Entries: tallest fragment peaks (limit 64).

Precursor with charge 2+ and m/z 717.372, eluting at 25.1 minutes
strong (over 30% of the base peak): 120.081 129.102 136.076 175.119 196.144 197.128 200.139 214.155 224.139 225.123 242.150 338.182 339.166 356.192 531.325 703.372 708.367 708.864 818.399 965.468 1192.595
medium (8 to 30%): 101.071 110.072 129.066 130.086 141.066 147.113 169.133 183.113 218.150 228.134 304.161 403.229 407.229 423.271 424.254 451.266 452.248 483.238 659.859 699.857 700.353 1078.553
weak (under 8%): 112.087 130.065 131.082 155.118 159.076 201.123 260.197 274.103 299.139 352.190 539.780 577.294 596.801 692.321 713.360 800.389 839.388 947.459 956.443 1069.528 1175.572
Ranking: {"QLNIFDGDKVER": "99%"}
Elemental formula: C62H100N18O21
Calculated monoisotopic mass: 1432.7310 Da
Cleavages seen: 9 of 11
Protein match: DNA-directed RNA polymerase subunit beta' (rpoC, B6ENR2)
Location: 1195-1206
Organism: Aliivibrio salmonicida
Matched peaks: a(1) (101.071), R-NH3 immonium (112.087), F immonium (120.081), y(1) (175.119), int LN-CO (200.139), a(2) (214.155), b(2)-H2O (224.139), b(2)-NH3 (225.123), int LN (228.134), b(2) (242.150), y(2) (304.161), b(3)-H2O (338.182), b(3)-NH3 (339.166), y(6)++ (352.190), b(3) (356.192), y(3) (403.229), b(4)-H2O (451.266), b(4)-NH3 (452.248), y(8)++ (483.238), y(4) (531.325), y(9)++ (539.780), y(10)++ (596.801), y(6) (703.372), precursor-H2O++ (708.367), precursor-NH3++ (708.864), b(6)-H2O (713.360), y(7)-H2O (800.389), y(7) (818.399), y(8)-H2O (947.459), y(8) (965.468), y(9) (1078.553), y(10)-NH3 (1175.572), y(10) (1192.595)

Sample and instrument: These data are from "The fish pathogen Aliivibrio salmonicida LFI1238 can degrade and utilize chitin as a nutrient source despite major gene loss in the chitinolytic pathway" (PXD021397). The sample comes from Aliivibrio salmonicida LFI1238. The sample: strain: LFI1238; medium: minimal medium with 1% beta-chitin as sole carbon source; time: mid-exponential phase. For digestion, trypsin was used. Instrument: Q Exactive, HCD.